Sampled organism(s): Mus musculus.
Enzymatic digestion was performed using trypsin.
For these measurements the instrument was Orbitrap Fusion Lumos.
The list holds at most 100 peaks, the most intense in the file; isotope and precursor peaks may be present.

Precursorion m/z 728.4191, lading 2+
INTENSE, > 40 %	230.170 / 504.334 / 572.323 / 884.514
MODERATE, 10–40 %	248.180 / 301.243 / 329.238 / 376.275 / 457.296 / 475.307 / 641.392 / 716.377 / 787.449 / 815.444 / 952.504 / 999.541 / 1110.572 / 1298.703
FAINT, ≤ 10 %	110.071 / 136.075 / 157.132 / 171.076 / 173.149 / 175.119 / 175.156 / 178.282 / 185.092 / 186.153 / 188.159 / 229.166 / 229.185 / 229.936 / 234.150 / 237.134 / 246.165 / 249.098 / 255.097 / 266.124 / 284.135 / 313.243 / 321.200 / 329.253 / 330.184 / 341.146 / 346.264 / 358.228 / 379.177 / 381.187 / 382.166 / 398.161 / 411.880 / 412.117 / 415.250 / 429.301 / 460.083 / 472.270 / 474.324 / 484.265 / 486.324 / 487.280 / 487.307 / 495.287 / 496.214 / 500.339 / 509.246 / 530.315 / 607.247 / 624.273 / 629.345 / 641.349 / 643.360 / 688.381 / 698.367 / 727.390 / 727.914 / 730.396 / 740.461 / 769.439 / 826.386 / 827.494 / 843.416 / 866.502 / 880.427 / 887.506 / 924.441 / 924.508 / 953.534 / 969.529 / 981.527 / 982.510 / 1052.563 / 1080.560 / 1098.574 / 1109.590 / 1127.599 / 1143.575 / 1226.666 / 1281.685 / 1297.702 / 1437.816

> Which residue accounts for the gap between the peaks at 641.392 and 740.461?
The spacing comes out at 99.069. That corresponds to valine (V), residue mass 99.068.

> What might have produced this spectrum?
[TMT6plex]-VQN[Deamidated]GSVHQK[TMT6plex]
Est. probability: 99%
Could also be: -

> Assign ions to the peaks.
230.170 cleaved tag; 572.323 b3; 884.514 y6; 504.334 y2; 376.275 y1; 329.238 b1; 641.392 y3; 301.243 a1; 999.541 y7; 457.296 b2; 716.377 b5; 815.444 b6; 952.504 b7; 1110.572 y8-NH3; 787.449 a6; 487.307 y2-NH3; 1127.599 y8; 740.461 y4; 110.071 immonium H; 629.345 b4; 1109.590 y8-H2O; 1080.560 b8; 924.508 a7; 688.381 a5; 429.301 a2; 266.124 int. HQ; 486.324 y2-H2O; 827.494 y5; 381.187 int. GSVH; 1052.563 a8; 982.510 y7-NH3; 866.502 y6-H2O; 698.367 b5-H2O; 237.134 int. VH; 981.527 y7-H2O

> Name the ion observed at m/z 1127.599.
m/z 1127.599 is y8: the last 8 residues (QNGSVHQK), charge 1+.

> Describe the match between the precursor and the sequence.
The mass error is -0.7 ppm, as the calculated m/z is 728.4196.